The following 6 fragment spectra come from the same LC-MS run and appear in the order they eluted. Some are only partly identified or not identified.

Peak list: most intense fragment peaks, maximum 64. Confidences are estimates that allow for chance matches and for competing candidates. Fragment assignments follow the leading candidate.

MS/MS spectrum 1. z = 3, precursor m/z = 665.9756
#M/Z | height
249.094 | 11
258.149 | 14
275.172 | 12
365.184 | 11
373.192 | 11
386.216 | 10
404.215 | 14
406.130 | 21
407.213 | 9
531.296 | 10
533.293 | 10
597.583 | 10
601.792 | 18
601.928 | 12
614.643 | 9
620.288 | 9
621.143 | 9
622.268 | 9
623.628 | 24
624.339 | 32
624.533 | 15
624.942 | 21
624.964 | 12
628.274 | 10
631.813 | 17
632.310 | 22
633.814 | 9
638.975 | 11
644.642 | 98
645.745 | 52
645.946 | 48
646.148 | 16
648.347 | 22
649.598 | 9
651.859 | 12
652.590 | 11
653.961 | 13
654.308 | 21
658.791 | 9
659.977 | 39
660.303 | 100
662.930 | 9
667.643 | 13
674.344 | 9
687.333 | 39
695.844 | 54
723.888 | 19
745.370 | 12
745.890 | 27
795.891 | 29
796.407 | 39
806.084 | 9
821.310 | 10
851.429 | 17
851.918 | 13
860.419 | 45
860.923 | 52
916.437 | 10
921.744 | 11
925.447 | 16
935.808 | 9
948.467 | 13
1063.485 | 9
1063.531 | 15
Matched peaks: 275.172 -> y2, 404.215 -> y3, 648.347 -> y5, 948.467 -> y7, 631.813 -> y10++, 695.844 -> y11++, 745.370 -> y12++, 795.891 -> y13++, 860.419 -> y14++, 406.130 -> b3, 258.149 -> y2-NH3, 687.333 -> y11-NH3++, 851.429 -> y14-H2O++, 851.918 -> y14-NH3++, 916.437 -> y15-NH3++, 249.094 -> a2, 644.642 -> prec-CH4SO+++, 659.977 -> prec-H2O+++, 660.303 -> prec-NH3+++, 632.310 -> y10++ 13C, 860.923 -> y14++ 13C
Interpretation: M[Oxidation]Q[Deamidated]ETVQSINYHPFEQK - 0.98
Modifications: oxidation on M1 and deamidation on Q2
Chemical formula: C87H130N22O30S
Protein: Olfactomedin 4 (OLFM4, F1MVJ8)
Position in protein: 504-519
Measured neutral mass: 1994.905 Da
Stretches of unproven order: M1-Q2, S7-N9, Y10-H11, P12-F13, Q15-K16

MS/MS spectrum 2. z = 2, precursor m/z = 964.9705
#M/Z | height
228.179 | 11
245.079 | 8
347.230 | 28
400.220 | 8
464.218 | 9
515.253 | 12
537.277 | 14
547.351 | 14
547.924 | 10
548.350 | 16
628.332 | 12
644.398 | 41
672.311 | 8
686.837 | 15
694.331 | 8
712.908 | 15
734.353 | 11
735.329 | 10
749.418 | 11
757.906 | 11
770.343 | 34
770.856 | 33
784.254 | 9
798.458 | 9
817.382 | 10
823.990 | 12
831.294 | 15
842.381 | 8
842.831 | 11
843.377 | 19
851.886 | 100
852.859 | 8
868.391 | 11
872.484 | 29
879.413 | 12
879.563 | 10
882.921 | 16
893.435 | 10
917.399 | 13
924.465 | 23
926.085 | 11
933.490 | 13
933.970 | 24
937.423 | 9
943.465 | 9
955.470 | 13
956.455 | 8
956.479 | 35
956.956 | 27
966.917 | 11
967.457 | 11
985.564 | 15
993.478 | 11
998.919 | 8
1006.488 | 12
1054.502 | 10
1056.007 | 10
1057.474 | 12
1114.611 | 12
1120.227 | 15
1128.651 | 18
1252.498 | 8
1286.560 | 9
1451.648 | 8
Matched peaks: 347.230 -> y3, 547.351 -> y5, 644.398 -> y6, 872.484 -> y8, 985.564 -> y9, 1114.611 -> y10, 770.343 -> y13++, 851.886 -> y14++, 537.277 -> b4, 1057.474 -> b8, 843.377 -> y14-NH3++, 956.455 -> prec-NH3++
Interpretation: ILYM[Oxidation]M[Dioxidation]DEINNPSLTVK - 0.90
Modifications: oxidation on M4 and dioxidation on M5
Chemical formula: C83H137N19O29S2
Measured neutral mass: 1927.926 Da
Stretches of unproven order: M5-D6, S12-L13, T14-K16

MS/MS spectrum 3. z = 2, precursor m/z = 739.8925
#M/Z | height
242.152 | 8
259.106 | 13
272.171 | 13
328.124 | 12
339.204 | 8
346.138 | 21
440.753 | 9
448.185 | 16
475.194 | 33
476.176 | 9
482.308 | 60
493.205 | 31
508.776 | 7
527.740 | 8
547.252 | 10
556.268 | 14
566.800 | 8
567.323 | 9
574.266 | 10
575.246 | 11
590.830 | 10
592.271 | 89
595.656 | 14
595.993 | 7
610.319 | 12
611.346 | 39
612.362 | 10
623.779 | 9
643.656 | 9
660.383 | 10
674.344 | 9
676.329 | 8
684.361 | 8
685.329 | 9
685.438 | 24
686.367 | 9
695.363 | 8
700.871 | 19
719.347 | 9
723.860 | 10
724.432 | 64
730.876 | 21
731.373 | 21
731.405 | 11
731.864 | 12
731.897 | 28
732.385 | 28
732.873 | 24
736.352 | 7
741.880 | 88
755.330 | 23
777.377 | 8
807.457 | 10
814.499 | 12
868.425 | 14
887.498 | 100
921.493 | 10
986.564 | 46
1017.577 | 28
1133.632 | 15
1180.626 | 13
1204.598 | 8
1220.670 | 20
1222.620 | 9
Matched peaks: 272.171 -> y2, 482.308 -> y4, 611.346 -> y5, 724.432 -> y6, 887.498 -> y7, 986.564 -> y8, 1133.632 -> y9, 567.323 -> y9++, 1220.670 -> y10, 259.106 -> b2, 346.138 -> b3, 493.205 -> b4, 592.271 -> b5, 755.330 -> b6, 868.425 -> b7, 328.124 -> b3-H2O, 475.194 -> b4-H2O, 476.176 -> b4-NH3, 574.266 -> b5-H2O, 575.246 -> b5-NH3, 730.876 -> prec-H2O++, 731.373 -> prec-NH3++
Interpretation: [Carbamidomethyl]-SNSFVYLEPLPR - 0.30
Measured neutral mass: 1477.770 Da

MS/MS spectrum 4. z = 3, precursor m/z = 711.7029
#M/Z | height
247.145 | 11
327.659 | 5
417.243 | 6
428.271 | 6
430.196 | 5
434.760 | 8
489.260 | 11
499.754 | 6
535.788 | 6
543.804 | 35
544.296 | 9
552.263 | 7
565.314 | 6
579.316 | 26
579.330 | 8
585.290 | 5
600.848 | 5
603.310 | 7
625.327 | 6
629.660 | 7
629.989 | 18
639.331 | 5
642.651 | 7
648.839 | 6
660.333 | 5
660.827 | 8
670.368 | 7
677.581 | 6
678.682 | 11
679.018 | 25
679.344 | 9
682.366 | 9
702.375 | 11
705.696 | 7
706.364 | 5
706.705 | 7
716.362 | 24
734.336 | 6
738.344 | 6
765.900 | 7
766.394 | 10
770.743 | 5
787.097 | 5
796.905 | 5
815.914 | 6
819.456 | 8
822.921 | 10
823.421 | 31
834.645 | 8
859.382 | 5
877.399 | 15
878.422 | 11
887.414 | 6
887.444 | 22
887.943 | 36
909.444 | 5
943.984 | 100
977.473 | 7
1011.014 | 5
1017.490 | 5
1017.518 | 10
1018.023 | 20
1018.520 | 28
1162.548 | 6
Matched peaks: 585.290 -> y5, 877.399 -> y7, 1162.548 -> y10, 716.362 -> y12++, 765.900 -> y13++, 822.921 -> y14++, 887.444 -> y15++, 943.984 -> y16++, 629.660 -> y16+++, 1017.518 -> y17++, 678.682 -> y17+++, 247.145 -> b2, 603.310 -> b5, 702.375 -> b6, 543.804 -> b9++, 579.316 -> b10++, 859.382 -> y7-H2O, 430.196 -> y7-H2O++, 878.422 -> y15-H2O++, 766.394 -> b13-NH3++, 705.696 -> prec-H2O+++, 679.018 -> y17+++ 13C, 887.943 -> y15++ 13C, 1018.023 -> y17++ 13C, 1018.520 -> y17++ 13C2
Interpretation: VFLENVIRDAVT[Formyl]YTEHAK - 0.40 / VFLENVLRDAVT[Formyl]YTEHAK - 0.40 / VFLENVIRDAVTYT[Formyl]EHAK - 0.10
Measured neutral mass: 2132.087 Da

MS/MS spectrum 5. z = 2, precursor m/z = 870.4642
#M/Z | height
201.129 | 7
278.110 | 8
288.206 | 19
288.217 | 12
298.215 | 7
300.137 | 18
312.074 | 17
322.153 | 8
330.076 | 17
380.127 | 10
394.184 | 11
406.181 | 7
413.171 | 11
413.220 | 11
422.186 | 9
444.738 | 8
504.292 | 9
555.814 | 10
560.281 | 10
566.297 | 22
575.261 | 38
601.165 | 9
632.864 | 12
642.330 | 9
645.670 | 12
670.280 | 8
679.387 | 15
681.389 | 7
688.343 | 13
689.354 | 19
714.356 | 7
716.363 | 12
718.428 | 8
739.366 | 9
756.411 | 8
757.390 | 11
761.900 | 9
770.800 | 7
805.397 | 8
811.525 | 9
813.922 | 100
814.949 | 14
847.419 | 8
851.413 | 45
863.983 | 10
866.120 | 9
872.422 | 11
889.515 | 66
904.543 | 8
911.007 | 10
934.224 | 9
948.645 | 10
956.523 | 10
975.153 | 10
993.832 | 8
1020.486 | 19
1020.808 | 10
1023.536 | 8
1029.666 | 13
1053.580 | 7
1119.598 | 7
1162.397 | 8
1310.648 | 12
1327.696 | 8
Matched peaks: 288.206 -> y2, 566.297 -> y4, 679.387 -> y5, 889.515 -> y7, 1327.696 -> y10, 813.922 -> y12++, 413.220 -> b3, 560.281 -> b4, 688.343 -> b5, 851.413 -> b6, 805.397 -> y12-NH3++, 575.261 -> int. PW[Oxidation]FQ
Interpretation: IPW[Oxidation]FQYPIIYDIR - 0.65 / IP[Oxidation]WFQYPIIYDIR - 0.10
Positional isomers that this scan does not fully resolve.
Measured neutral mass: 1738.914 Da

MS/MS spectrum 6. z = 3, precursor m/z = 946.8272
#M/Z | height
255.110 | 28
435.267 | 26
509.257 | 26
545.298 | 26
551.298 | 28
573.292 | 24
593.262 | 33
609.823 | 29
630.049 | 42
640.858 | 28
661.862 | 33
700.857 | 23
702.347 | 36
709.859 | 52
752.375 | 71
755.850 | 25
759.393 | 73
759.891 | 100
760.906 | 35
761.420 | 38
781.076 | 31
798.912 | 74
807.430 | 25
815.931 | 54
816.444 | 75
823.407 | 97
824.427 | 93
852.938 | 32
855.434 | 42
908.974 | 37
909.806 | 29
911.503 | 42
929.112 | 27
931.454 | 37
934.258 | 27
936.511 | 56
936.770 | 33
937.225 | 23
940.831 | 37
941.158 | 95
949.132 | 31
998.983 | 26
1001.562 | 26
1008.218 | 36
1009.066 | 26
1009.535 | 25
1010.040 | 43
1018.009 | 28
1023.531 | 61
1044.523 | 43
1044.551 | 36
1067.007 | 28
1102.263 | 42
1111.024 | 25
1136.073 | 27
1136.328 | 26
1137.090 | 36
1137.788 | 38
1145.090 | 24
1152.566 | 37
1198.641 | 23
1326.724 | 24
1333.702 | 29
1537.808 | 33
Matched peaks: 435.267 -> y3, 752.375 -> y5, 823.407 -> y6, 936.511 -> y7, 1023.531 -> y8, 1198.641 -> y22++, 709.859 -> b14++, 759.393 -> b15++, 815.931 -> b16++, 1145.090 -> b22++, 700.857 -> b14-H2O++, 807.430 -> b16-NH3++, 1136.073 -> b22-H2O++, 940.831 -> prec-H2O+++, 941.158 -> prec-NH3+++, 759.891 -> b15++ 13C
Interpretation: KQDATSTITSIASNVIGQSLAW[Oxidation]DFIR - 0.40
Measured neutral mass: 2837.460 Da

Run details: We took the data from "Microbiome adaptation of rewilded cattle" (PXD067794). organism=Bos taurus. Sample details: material: feces; setting: rewilded free-ranging herd, forest and coastal foraging; extract: microbial cell protein, in-gel tryptic digest. The peptides result from digestion with trypsin. Source instrument: timsTOF Pro.